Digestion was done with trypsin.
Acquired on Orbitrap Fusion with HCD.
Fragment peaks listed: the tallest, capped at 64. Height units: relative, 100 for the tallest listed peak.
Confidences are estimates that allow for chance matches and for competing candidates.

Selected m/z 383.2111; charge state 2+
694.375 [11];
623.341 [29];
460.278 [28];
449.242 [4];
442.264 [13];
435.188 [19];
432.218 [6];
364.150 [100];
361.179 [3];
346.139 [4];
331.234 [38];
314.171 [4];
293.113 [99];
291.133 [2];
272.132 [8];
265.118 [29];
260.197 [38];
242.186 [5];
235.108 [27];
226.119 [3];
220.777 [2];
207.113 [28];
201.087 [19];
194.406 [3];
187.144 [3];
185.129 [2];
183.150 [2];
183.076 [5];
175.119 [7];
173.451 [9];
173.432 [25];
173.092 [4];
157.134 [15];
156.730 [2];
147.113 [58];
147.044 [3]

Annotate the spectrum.
* 147.113 = y1 +K
* 260.197 = y2 +I
* 331.234 = y3 +A
* 460.278 = y4 +E
* 623.341 = y5 +Y
* 694.375 = y6 +A
* 435.188 = b4
* 242.186 = y2-H2O
* 442.264 = y4-H2O
* 314.171 = int EAI
* 346.139 = int AYE-H2O
* 364.150 = int AYE

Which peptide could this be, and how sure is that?
AAYEAIK
How sure: 99%
Alternatives: -

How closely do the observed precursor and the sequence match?
Error in ppm: +1.0 (calculated m/z 383.2107).

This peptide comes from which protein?
Electron transfer flavoprotein subunit alpha (etfA3, Q18AQ5), residues 80 to 86.

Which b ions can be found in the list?
b4.

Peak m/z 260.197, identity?
The peak at m/z 260.197 belongs to y2, i.e. the last 2 residues (IK), charge 1+.